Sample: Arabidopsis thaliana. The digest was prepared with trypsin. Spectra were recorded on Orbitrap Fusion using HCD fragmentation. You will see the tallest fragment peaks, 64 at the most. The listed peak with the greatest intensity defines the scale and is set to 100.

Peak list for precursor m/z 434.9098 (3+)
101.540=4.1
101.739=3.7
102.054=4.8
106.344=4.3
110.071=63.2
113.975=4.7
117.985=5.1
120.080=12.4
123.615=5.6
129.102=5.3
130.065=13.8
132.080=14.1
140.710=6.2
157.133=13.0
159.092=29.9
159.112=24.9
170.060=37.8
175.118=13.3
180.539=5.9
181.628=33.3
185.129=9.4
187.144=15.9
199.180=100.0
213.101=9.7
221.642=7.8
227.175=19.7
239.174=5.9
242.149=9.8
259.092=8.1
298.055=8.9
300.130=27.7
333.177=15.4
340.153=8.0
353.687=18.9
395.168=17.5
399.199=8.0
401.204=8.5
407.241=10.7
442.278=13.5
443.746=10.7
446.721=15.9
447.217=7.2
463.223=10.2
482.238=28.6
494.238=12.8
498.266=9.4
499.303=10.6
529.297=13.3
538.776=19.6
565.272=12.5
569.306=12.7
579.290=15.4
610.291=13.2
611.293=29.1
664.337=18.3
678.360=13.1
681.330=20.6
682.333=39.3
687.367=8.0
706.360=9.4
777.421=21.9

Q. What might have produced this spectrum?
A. IILAGEHAVVHGS
Posterior probability: 99%

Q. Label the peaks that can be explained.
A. a2 = 199.180; imm(H) = 110.071; y10^2+ = 482.238; y3 = 300.130; b2 = 227.175; y11^2+ = 538.776; y7^2+ = 353.687; internal AGEH = 395.168; y9^2+ = 446.721; y6 = 569.306; internal HAVV = 407.241; internal LAG = 242.149; y7 = 706.360; y5 = 498.266; y4 = 399.199; imm(E) = 102.054

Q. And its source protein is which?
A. Mevalonate kinase (At5g27450, P46086), residues 11 to 23; the same sequence is also encoded elsewhere (other genes: 1).

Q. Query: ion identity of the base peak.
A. Peak m/z 199.180 -> a2: the first 2 residues (II), charge 1+, minus CO.

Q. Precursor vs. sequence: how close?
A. Theoretical m/z 434.9103; mass error -1.2 ppm.

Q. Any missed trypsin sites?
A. Count: 0.